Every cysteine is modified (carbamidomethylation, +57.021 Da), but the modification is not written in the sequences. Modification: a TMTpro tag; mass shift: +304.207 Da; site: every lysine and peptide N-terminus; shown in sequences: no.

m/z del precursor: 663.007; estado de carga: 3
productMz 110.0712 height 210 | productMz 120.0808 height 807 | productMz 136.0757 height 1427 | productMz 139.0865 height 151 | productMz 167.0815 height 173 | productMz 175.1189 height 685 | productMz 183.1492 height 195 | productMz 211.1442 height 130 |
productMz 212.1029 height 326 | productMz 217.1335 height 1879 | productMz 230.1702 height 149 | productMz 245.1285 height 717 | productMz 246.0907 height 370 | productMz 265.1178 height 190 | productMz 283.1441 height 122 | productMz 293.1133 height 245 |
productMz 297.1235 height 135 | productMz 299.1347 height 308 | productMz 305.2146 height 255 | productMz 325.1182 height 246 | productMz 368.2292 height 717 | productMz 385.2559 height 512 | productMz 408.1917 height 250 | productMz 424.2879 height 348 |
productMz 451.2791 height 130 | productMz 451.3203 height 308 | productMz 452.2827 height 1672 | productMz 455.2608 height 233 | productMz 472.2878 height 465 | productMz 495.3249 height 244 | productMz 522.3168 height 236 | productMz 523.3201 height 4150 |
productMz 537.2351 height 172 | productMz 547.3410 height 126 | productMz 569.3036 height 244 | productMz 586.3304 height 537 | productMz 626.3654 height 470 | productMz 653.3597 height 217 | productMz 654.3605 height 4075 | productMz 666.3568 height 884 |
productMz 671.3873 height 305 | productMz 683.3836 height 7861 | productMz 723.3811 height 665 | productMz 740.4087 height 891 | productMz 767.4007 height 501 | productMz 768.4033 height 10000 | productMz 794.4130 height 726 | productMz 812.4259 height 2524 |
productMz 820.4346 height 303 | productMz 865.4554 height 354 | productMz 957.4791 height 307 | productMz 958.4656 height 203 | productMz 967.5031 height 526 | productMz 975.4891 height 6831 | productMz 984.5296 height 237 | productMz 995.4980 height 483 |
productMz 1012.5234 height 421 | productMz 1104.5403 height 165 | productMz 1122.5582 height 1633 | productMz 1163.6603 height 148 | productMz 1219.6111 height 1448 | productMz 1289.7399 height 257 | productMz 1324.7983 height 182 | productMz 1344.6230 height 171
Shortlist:
  FAMNPFYEPNSPIR (prob. 99%)
Elemental formula: C86[13C]7H136N20[15N]2O24S
Intensity explained: 91%
Precursor neutral mass: 1985.999 Da
Residues whose order the peaks leave open: P12-I13
Peak labels: 120.0808 = imm. F | 136.0757 = imm. Y | 175.1189 = y1 | 183.1492 = internal-PI-CO | 211.1442 = internal-PI | 212.1029 = internal-NP | 217.1335 = internal-PF-CO | 245.1285 = internal-PF | 246.0907 = internal-MN | 265.1178 = internal-YE-CO | 293.1133 = internal-YE | 299.1347 = internal-PNS | 305.2146 = tag ion | 368.2292 = y3-NH3 | 385.2559 = y3 | 408.1917 = internal-PFY | 424.2879 = a1 | 452.2827 = b1 | 455.2608 = y4-NH3 | 472.2878 = y4 | 495.3249 = a2 | 523.3201 = b2 | 537.2351 = internal-PFYE | 569.3036 = y5-NH3 | 586.3304 = y5 | 626.3654 = a3 | 654.3605 = b3 | 666.3568 = y6-NH3 | 683.3836 = y6 | 740.4087 = a4 | 768.4033 = b4 | 794.4130 = y7-H2O | 812.4259 = y7 | 865.4554 = b5 | 957.4791 = y8-H2O | 958.4656 = y8-NH3 | 975.4891 = y8 | 984.5296 = a6 | 995.4980 = b6-NH3 | 1012.5234 = b6 | 1104.5403 = y9-H2O | 1122.5582 = y9 | 1219.6111 = y10

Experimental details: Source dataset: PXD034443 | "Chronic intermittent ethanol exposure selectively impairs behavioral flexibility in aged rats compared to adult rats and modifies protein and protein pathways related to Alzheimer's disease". The biological source of the sample is Rattus norvegicus. Conditions of this sample: material: hippocampus; time: aged (70 weeks old at start); tmt mix: ethanol gavage and water gavage rats; fraction: 14. Digestion enzyme: trypsin. Acquired on Q Exactive HF.